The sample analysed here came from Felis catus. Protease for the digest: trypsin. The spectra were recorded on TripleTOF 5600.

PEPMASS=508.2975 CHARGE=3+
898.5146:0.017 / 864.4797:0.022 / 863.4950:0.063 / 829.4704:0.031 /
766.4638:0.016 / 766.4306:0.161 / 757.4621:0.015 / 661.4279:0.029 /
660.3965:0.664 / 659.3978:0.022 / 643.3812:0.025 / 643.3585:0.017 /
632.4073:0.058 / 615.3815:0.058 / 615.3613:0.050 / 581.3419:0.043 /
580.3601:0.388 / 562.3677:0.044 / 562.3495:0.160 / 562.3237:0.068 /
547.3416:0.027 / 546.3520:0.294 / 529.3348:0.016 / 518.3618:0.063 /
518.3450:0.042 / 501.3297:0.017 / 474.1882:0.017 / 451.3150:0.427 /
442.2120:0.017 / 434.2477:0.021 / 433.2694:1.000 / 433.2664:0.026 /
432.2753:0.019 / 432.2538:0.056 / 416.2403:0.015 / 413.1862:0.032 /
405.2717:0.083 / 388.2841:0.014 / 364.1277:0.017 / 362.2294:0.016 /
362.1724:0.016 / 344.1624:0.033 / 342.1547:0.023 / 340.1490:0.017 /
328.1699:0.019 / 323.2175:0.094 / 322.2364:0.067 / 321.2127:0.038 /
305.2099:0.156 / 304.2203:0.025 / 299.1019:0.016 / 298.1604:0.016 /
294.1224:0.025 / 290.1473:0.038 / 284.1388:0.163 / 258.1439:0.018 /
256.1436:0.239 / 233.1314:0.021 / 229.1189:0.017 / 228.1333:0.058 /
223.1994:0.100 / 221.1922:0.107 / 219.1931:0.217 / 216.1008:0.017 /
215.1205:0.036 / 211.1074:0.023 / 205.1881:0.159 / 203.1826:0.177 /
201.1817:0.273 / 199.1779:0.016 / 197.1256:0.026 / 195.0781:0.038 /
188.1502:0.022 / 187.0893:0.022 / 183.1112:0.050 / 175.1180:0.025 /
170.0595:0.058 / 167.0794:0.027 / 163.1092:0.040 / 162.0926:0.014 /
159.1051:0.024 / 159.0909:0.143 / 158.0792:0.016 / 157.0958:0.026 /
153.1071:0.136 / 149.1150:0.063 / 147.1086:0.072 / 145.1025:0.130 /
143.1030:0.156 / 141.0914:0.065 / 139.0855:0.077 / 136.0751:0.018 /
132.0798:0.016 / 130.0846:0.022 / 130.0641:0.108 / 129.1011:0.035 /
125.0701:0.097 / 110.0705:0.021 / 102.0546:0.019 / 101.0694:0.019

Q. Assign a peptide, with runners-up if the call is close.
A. (+304.21)-QLNPWEK(+304.21) [99%]

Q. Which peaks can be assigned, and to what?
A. 433.2694 -> b1, 660.3965 -> b3, 451.3150 -> y1, 580.3601 -> y2, 546.3520 -> b2, 256.1436 -> int PW-28, 284.1388 -> int PW, 766.4306 -> y3, 562.3495 -> y2-18, 305.2099 -> whole tag, 159.0909 -> immonium W, 405.2717 -> a1, 518.3618 -> a2, 863.4950 -> y4, 228.1333 -> int LN, 632.4073 -> a3, 432.2538 -> y4^2, 643.3812 -> b3-17, 101.0694 -> immonium Q, 102.0546 -> immonium E, 529.3348 -> b2-17, 757.4621 -> b4

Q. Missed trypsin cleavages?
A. No site was missed.